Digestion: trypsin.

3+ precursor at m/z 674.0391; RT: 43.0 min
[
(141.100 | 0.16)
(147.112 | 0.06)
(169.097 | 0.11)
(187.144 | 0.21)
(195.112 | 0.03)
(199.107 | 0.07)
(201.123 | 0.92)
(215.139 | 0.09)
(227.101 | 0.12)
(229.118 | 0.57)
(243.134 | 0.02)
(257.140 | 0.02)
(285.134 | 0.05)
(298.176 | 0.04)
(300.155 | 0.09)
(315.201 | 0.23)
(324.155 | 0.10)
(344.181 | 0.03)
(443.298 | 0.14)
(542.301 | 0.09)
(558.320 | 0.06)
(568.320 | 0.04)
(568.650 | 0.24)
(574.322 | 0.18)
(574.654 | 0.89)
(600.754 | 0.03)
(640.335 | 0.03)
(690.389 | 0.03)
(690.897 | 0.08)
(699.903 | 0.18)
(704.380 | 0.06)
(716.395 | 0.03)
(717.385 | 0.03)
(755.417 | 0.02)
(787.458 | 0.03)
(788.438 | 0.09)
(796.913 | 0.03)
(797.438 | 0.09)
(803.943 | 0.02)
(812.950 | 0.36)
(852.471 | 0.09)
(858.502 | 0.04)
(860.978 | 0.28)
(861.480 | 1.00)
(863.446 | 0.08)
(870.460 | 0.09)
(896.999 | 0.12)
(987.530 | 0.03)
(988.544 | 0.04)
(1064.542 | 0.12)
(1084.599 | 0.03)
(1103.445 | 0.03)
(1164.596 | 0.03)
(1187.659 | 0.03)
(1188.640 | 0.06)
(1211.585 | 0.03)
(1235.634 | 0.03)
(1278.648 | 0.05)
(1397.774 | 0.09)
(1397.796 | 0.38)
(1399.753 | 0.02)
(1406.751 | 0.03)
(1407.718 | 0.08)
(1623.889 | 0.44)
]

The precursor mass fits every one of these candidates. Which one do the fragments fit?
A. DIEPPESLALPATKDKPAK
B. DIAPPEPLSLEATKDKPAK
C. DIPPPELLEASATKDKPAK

B, that is, DIAPPEPLSLEATKDKPAK.

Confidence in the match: 99%
Peaks accounted for: {"y1": 147.112, "int(AP)": 169.097, "int(PP)": 195.112, "int(PE-CO)": 199.107, "a2": 201.123, "int(LE-CO)": 215.139, "int(PE)": 227.101, "b2": 229.118, "int(LE)": 243.134, "y3-NH3": 298.176, "b3": 300.155, "y3": 315.201, "int(PPE)": 324.155, "y4": 443.298, "y10-NH3^2": 542.301, "y5": 558.320, "y16^3": 574.322, "y7": 787.458, "y15-NH3^2": 803.943, "y8": 858.502, "y16^2": 860.978, "y11": 1187.659, "y13": 1397.796, "y15": 1623.889}